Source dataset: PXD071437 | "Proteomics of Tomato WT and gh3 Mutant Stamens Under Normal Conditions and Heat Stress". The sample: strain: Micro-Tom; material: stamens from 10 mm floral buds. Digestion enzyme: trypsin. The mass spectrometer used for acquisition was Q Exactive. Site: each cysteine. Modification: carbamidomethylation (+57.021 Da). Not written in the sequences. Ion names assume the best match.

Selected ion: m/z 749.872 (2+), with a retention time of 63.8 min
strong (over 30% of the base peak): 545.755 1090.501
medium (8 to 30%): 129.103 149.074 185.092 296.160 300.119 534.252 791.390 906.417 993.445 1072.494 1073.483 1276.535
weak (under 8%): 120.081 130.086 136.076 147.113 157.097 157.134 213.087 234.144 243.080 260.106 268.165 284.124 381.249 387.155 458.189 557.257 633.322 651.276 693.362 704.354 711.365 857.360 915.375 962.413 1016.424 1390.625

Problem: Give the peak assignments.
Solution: [(147.11, "y_1+"), (234.14, "y_2+"), (534.25, "y_5+"), (633.32, "y_6+"), (704.35, "y_7+"), (791.39, "y_8+"), (906.42, "y_9+"), (993.45, "y_10+"), (1090.50, "y_11+"), (545.76, "y_11++"), (296.16, "b_3+"), (129.10, "y_1-H2O+"), (130.09, "y_1-NH3+"), (1072.49, "y_11-H2O+"), (1073.48, "y_11-NH3+"), (268.17, "a_3+"), (157.10, "int. PS-CO"), (185.09, "int. PS"), (300.12, "int. PSD"), (458.19, "int. PSDSA"), (557.26, "int. PSDSAV")]

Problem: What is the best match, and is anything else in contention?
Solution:
1. (-17.03)-QLALPSDSAVNGESK (confidence 99%)